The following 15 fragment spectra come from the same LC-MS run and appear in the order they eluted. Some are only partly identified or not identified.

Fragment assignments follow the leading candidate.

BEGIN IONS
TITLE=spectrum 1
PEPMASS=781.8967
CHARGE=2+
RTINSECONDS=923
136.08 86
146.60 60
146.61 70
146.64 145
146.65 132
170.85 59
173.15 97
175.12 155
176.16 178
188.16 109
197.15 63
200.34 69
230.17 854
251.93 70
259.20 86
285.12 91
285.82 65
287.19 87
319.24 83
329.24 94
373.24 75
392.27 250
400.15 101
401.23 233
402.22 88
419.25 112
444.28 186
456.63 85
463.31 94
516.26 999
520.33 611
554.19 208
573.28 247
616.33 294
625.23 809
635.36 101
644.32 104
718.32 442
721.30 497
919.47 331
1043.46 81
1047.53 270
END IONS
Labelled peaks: none
Ranked matches: no confident match
Measured neutral mass: 1561.779 Da

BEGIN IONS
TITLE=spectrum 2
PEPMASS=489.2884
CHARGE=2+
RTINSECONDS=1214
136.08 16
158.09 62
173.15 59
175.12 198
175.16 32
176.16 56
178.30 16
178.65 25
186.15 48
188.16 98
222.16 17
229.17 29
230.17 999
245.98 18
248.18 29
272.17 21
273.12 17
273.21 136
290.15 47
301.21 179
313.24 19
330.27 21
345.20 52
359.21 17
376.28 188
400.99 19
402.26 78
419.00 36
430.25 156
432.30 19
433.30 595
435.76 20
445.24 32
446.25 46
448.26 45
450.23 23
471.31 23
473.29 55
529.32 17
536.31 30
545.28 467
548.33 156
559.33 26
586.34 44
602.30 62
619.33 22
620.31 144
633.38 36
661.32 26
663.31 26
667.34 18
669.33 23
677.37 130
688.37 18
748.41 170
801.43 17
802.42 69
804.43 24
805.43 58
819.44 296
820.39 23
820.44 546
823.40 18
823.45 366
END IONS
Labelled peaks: none
Ranked matches: not identified
Measured neutral mass: 976.562 Da

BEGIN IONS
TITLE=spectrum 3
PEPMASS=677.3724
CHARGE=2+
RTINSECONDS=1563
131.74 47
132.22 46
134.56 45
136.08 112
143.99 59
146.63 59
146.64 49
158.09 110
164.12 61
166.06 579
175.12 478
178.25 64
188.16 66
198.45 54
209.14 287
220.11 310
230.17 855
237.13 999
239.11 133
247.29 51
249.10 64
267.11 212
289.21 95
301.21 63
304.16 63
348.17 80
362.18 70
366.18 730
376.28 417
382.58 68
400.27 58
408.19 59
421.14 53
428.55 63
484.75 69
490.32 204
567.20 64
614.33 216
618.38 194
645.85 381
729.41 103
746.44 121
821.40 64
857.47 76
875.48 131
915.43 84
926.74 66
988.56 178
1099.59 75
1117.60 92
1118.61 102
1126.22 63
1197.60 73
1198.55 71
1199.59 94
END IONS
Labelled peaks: none
Ranked matches: no confident match
Measured neutral mass: 1352.730 Da

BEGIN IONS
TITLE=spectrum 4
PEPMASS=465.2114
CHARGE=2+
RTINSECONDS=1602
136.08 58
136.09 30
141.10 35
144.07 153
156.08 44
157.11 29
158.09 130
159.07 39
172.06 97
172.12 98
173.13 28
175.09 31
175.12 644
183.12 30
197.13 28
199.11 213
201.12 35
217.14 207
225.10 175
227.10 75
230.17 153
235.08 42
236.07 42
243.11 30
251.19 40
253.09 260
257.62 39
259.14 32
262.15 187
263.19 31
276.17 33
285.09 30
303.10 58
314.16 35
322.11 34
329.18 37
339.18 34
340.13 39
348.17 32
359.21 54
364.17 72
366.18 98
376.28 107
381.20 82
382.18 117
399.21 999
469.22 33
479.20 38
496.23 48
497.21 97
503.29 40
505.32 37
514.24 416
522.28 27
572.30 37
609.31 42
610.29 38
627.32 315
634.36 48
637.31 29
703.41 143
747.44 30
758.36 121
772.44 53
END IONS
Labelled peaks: 144.07 is a1, 157.11 is y1-H2O, 158.09 is y1-NH3, 172.06 is b1, 175.12 is y1, 225.10 is internal HS, 253.09 is internal DH, 257.62 is y4²⁺, 262.15 is y2, 322.11 is internal DHS-H2O, 340.13 is internal DHS, 381.20 is y3-H2O, 382.18 is y3-NH3, 399.21 is y3, 496.23 is y4-H2O, 497.21 is y4-NH3, 514.24 is y4, 758.36 is y6
Ranked matches:
  (ac)-EFPDHSR: medium, 65%
Measured neutral mass: 928.408 Da

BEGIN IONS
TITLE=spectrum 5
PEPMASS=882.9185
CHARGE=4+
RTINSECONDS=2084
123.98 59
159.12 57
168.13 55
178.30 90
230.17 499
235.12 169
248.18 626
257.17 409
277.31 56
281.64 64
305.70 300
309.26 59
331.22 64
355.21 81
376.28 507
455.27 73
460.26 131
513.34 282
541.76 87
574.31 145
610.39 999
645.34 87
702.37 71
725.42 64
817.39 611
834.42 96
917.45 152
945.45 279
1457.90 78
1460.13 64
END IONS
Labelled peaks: none
Ranked matches: no peptide assigned
Measured neutral mass: 3527.645 Da

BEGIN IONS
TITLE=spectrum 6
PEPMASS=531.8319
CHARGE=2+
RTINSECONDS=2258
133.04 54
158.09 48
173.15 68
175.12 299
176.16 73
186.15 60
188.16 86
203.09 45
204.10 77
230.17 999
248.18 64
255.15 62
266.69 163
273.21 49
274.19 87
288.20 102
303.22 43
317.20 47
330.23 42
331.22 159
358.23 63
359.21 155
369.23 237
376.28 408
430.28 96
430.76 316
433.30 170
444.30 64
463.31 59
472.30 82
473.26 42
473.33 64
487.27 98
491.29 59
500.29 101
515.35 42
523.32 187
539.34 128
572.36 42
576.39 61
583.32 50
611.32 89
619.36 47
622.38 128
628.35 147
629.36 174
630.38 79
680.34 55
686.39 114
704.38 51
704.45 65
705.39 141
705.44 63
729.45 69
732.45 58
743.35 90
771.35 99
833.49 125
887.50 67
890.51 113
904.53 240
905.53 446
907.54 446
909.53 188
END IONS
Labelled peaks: none
Ranked matches: unassigned
Measured neutral mass: 1061.649 Da

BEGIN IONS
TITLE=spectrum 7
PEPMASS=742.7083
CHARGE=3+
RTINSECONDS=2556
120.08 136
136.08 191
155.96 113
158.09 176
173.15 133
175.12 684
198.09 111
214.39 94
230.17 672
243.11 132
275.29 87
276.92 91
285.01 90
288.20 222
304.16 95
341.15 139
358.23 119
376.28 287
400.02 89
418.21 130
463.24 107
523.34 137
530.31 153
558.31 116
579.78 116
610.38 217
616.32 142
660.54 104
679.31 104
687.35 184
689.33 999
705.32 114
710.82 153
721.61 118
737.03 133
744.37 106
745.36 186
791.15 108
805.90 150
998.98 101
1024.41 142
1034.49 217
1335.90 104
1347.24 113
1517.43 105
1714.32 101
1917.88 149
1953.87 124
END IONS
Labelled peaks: 120.08 is immonium F, 230.17 is tag ion, 358.23 is b1, 376.28 is y1, 523.34 is y2, 579.78 is b7²⁺, 610.38 is y3, 616.32 is b3, 737.03 is precursor-NH3³⁺, 745.36 is b4, 805.90 is y12²⁺
Ranked matches:
  (tmt)-QEEERQEGGQSESFK(tmt): fairly high, 95%
Matched intensity: 27%
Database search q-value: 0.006
Species: Mus musculus
Measured neutral mass: 2225.103 Da
Order taken from the database: R5-E7, G8-E12

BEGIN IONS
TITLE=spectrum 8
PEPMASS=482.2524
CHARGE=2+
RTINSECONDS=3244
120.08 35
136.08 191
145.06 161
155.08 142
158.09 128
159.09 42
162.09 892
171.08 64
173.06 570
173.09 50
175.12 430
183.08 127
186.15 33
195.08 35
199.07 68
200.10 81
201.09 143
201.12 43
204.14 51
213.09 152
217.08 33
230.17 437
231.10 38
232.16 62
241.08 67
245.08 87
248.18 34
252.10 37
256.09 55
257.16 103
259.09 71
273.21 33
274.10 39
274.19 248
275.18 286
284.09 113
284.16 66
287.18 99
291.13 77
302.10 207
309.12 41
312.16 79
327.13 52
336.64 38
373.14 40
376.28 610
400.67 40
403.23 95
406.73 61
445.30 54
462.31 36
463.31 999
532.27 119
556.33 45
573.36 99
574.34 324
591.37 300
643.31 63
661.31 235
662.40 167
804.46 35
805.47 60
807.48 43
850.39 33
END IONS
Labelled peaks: none
Ranked matches: unassigned
Measured neutral mass: 962.490 Da

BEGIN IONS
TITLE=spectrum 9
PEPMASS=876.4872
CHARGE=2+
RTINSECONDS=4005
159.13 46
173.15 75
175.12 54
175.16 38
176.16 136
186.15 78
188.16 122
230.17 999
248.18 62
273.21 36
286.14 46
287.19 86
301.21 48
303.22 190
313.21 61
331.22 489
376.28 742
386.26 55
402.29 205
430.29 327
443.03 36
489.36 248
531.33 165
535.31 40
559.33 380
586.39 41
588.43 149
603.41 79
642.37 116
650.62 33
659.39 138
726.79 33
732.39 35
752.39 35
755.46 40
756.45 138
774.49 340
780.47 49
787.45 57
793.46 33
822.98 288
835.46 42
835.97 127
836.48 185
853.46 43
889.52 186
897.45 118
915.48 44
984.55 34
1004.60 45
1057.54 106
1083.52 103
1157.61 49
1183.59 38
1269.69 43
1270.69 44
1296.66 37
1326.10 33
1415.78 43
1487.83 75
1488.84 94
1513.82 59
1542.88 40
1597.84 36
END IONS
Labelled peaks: none
Ranked matches: no reliable match
Measured neutral mass: 1750.960 Da

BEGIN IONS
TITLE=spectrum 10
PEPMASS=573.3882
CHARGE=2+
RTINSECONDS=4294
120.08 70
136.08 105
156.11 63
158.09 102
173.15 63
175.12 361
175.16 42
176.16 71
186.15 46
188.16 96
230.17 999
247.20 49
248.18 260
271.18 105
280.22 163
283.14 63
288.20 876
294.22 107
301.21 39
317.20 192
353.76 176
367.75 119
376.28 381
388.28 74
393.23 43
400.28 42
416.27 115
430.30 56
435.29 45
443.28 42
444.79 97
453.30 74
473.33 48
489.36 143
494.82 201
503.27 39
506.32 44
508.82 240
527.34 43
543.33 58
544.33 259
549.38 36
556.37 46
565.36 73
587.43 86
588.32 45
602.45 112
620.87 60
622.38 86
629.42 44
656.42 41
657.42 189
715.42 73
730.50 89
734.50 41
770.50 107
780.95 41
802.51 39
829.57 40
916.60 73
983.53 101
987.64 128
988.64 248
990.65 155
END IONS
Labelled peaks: 230.17 is tag ion, 301.21 is b1, 376.28 is y1, 443.28 is b3, 556.37 is b4, 770.50 is b6
Ranked matches:
  (tmt)-AAALLTK(tmt): very low, 15%
  (tmt)-AAALTLK(tmt): very low, 15%
The peaks leave doubt about the order of one residue pair.
Measured neutral mass: 1144.762 Da

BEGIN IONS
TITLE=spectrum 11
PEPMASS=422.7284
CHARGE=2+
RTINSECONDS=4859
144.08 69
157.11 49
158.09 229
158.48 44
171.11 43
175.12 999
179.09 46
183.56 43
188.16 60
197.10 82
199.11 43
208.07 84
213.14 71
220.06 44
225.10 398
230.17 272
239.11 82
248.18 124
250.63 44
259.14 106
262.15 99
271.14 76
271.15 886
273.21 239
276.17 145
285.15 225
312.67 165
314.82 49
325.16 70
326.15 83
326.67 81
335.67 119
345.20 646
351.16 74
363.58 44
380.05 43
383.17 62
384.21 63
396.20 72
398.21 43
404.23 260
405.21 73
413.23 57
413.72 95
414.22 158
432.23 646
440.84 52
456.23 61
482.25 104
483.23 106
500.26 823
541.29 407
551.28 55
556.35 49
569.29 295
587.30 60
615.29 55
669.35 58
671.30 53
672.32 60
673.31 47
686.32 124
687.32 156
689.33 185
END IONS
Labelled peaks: none
Ranked matches: unidentified
Measured neutral mass: 843.442 Da

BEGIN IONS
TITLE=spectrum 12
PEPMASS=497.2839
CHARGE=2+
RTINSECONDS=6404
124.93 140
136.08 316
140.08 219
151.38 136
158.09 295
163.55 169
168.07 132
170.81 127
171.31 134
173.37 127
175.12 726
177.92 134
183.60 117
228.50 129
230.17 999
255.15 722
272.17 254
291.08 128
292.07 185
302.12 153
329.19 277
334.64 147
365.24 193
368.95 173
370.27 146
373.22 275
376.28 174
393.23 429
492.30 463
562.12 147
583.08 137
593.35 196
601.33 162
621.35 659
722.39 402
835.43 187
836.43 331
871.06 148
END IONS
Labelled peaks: 158.09 is y1-NH3, 175.12 is y1, 255.15 is y2-NH3, 272.17 is y2, 329.19 is y3, 722.39 is b6
Ranked matches:
  (ac)-QPQRLGPR: low, 40%
Measured neutral mass: 992.553 Da

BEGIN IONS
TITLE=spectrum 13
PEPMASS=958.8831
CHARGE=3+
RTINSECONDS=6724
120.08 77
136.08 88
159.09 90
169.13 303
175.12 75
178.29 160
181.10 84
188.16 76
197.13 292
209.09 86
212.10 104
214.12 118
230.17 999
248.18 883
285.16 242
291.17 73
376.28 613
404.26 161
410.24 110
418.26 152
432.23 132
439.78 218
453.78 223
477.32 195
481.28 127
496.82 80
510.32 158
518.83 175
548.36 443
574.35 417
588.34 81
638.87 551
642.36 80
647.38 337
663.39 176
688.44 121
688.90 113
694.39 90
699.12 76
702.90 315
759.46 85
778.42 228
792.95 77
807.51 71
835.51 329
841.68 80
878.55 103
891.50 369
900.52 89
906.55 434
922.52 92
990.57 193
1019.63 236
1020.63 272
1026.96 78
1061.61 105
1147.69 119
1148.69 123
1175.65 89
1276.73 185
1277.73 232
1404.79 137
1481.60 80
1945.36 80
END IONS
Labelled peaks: none
Ranked matches: not identified
Measured neutral mass: 2873.627 Da

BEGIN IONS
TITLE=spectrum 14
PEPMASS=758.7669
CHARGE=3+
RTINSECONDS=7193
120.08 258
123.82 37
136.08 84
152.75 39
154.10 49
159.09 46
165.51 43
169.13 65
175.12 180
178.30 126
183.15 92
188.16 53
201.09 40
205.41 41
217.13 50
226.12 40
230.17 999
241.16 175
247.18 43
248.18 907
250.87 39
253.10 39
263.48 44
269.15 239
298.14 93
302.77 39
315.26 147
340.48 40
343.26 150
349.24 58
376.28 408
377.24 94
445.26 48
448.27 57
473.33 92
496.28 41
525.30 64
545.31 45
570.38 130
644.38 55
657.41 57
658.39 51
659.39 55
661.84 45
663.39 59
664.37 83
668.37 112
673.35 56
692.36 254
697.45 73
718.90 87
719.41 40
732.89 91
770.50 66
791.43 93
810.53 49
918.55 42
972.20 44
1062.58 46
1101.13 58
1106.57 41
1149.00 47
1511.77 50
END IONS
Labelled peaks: none
Ranked matches: not identified
Measured neutral mass: 2273.279 Da

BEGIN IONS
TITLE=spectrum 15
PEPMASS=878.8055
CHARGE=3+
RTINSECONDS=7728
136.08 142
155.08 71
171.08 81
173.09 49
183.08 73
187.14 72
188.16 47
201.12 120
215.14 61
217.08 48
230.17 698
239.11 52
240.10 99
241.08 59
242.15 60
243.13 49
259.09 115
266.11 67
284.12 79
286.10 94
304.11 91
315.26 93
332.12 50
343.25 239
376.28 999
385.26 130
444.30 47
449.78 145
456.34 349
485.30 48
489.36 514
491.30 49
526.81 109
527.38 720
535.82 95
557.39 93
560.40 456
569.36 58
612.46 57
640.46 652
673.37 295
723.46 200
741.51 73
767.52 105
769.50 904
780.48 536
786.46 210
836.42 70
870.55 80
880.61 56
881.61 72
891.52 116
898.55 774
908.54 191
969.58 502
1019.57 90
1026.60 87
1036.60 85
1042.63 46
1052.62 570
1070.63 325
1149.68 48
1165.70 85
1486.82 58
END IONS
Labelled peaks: none
Ranked matches: no reliable match
Measured neutral mass: 2633.395 Da

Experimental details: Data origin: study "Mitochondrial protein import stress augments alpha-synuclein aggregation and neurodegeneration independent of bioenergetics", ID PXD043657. The origin of the sample is Mus musculus. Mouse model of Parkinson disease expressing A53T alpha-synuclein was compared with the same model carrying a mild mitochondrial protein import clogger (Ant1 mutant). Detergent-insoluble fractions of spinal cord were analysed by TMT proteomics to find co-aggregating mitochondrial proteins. Sample conditions: material: spinal cord, Triton X-100 insoluble fraction; extract: 0.5% Triton X-100 insoluble fraction. Protease for the digest: trypsin. The experiment used Orbitrap Fusion Lumos as its mass spectrometer.